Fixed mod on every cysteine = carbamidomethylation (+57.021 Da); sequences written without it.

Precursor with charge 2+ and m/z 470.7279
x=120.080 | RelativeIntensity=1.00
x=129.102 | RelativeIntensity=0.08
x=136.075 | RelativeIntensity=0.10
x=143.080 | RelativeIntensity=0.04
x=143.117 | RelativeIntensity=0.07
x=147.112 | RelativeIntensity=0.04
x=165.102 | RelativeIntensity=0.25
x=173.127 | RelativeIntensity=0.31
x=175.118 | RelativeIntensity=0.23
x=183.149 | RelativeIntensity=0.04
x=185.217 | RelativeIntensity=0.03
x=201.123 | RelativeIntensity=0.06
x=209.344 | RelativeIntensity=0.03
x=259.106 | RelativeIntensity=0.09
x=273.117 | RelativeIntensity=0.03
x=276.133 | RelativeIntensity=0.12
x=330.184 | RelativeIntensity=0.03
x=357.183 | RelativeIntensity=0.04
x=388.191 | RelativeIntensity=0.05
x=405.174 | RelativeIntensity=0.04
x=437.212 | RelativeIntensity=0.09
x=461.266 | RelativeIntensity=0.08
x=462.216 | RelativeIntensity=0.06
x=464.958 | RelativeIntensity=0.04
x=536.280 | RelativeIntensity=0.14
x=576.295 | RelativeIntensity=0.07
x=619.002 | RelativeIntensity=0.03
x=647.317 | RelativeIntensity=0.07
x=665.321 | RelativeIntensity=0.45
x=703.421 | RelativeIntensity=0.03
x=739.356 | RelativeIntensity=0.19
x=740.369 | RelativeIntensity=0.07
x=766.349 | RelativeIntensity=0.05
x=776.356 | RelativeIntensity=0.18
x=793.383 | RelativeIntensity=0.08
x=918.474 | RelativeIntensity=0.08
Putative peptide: FQEVFDR, probability 99%
Modifications: none; Monoisotopic mass: 939.4450 Da; Mass error: -4.0 ppm; Share of listed intensity explained: 60%; Backbone bonds with an ion: 5 of 6; Protein match: Bromodomain-containing protein bet-1 (bet-1, Q95Y80); Species: Caenorhabditis elegans
Peak annotations:
x=120.080 | RelativeIntensity=1.00 | id=imm. F
x=129.102 | RelativeIntensity=0.08 | id=unassigned
x=136.075 | RelativeIntensity=0.10 | id=unassigned
x=143.080 | RelativeIntensity=0.04 | id=unassigned
x=143.117 | RelativeIntensity=0.07 | id=unassigned
x=147.112 | RelativeIntensity=0.04 | id=unassigned
x=165.102 | RelativeIntensity=0.25 | id=unassigned
x=173.127 | RelativeIntensity=0.31 | id=unassigned
x=175.118 | RelativeIntensity=0.23 | id=y1
x=183.149 | RelativeIntensity=0.04 | id=unassigned
x=185.217 | RelativeIntensity=0.03 | id=unassigned
x=201.123 | RelativeIntensity=0.06 | id=unassigned
x=209.344 | RelativeIntensity=0.03 | id=unassigned
x=259.106 | RelativeIntensity=0.09 | id=b2-NH3
x=273.117 | RelativeIntensity=0.03 | id=y2-NH3
x=276.133 | RelativeIntensity=0.12 | id=b2
x=330.184 | RelativeIntensity=0.03 | id=unassigned
x=357.183 | RelativeIntensity=0.04 | id=unassigned
x=388.191 | RelativeIntensity=0.05 | id=y6-H2O 2+
x=405.174 | RelativeIntensity=0.04 | id=b3
x=437.212 | RelativeIntensity=0.09 | id=y3
x=461.266 | RelativeIntensity=0.08 | id=unassigned
x=462.216 | RelativeIntensity=0.06 | id=p-NH3 2+
x=464.958 | RelativeIntensity=0.04 | id=unassigned
x=536.280 | RelativeIntensity=0.14 | id=y4
x=576.295 | RelativeIntensity=0.07 | id=unassigned
x=619.002 | RelativeIntensity=0.03 | id=unassigned
x=647.317 | RelativeIntensity=0.07 | id=y5-H2O
x=665.321 | RelativeIntensity=0.45 | id=y5
x=703.421 | RelativeIntensity=0.03 | id=unassigned
x=739.356 | RelativeIntensity=0.19 | id=unassigned
x=740.369 | RelativeIntensity=0.07 | id=unassigned
x=766.349 | RelativeIntensity=0.05 | id=unassigned
x=776.356 | RelativeIntensity=0.18 | id=y6-NH3
x=793.383 | RelativeIntensity=0.08 | id=y6
x=918.474 | RelativeIntensity=0.08 | id=unassigned

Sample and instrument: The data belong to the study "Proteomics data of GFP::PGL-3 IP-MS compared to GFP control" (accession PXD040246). Source organism: Caenorhabditis elegans. The sample: material: embryos; treatment: heat stress (26 °C); extract: GFP-Trap immunoprecipitation. Digest: trypsin. Precursors were fragmented using HCD; instrument: Orbitrap Exploris 480.